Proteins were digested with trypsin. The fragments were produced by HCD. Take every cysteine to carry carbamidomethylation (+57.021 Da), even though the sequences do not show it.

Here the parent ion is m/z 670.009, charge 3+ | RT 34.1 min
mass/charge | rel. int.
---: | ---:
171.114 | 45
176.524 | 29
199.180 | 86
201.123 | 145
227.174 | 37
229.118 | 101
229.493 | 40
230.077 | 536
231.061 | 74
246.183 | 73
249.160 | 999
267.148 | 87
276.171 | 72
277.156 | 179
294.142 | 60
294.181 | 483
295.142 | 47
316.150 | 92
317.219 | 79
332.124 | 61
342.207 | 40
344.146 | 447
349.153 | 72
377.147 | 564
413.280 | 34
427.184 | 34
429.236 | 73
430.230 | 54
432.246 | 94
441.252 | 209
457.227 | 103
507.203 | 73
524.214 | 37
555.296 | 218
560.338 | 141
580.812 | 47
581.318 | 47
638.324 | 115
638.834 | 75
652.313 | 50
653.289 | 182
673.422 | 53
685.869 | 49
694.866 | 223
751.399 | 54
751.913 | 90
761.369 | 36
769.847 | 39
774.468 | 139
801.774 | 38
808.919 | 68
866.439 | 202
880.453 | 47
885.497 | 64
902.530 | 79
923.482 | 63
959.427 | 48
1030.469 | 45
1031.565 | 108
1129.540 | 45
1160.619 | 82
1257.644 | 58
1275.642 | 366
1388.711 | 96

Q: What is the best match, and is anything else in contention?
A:
1. YLDDLIDEEQTIKDAVK (high, 99%)

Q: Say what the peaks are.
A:
m/z 171.114: internal AV
m/z 199.180: internal LI-CO
m/z 201.123: internal LD-CO
m/z 227.174: internal LI
m/z 229.118: internal LD
m/z 231.061: internal DD
m/z 246.183: y2
m/z 249.160: a2
m/z 277.156: b2
m/z 317.219: y3
m/z 344.146: internal LDD
m/z 432.246: y4
m/z 457.227: internal LDDL
m/z 507.203: b4
m/z 560.338: y5
m/z 580.812: y10 2+
m/z 581.318: y10 2+ iso1
m/z 638.324: y11 2+
m/z 673.422: y6
m/z 685.869: y12-H2O 2+
m/z 694.866: y12 2+
m/z 751.399: y13 2+
m/z 774.468: y7
m/z 808.919: y14 2+
m/z 866.439: y15 2+
m/z 885.497: y8-NH3
m/z 902.530: y8
m/z 959.427: b8-H2O
m/z 1031.565: y9
m/z 1160.619: y10
m/z 1257.644: y11-H2O
m/z 1275.642: y11
m/z 1388.711: y12

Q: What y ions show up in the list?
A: y2, y3, y4, y5, y6, y7, y8, y9, y10, y11, y12, y13, y14 and y15.